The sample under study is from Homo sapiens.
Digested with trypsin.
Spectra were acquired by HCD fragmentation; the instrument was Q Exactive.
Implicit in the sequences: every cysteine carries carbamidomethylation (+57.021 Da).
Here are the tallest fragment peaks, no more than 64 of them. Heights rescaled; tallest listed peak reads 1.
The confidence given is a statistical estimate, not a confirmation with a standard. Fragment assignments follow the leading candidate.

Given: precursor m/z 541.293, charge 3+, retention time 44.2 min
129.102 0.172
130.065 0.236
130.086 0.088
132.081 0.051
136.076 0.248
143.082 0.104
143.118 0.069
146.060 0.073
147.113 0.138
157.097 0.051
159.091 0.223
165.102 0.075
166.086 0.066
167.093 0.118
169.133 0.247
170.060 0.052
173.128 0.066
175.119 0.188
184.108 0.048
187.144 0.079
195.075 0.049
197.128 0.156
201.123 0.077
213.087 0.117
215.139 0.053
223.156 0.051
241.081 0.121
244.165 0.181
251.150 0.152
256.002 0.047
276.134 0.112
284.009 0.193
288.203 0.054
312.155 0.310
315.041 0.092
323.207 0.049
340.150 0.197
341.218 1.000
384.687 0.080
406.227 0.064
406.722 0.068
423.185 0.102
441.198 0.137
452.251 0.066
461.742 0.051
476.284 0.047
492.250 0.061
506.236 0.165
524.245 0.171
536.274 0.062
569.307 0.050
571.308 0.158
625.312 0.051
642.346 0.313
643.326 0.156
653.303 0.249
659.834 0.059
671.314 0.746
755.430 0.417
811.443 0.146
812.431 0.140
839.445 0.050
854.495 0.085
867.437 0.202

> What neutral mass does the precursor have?
1620.857 Da, where the mass equals 3 times (m/z − 1.00728).

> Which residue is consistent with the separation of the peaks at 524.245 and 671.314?
That is a gap of 147.069, so it matches phenylalanine (F) (residue mass 147.068).

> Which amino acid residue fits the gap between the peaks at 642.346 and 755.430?
A difference of 113.084 is observed; it matches leucine or isoleucine (L/I), residue mass 113.084.

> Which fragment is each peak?
y1-H2O	129.102
y1-NH3	130.086
y1	147.113
PV-CO internal	169.133
PV internal	197.128
a2	223.156
y2	244.165
b2	251.150
y3-H2O	323.207
y3	341.218
b7 2+	384.687
y4-H2O	452.251
y9 2+	476.284
b5-H2O	506.236
b5	524.245
y5	571.308
y6-NH3	625.312
y6	642.346
b6-H2O	653.303
b6	671.314
y7	755.430
a8	839.445
y8	854.495
b8	867.437

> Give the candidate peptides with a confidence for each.
HLEGSFPVLATEPPK
Confidence in the match: 0.99
Close rivals: n/a

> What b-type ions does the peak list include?
b2, b5, b6, b7 and b8.

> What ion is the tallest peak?
Ion y3 is the peak at m/z 341.218: the last 3 residues (PPK), charge 1+.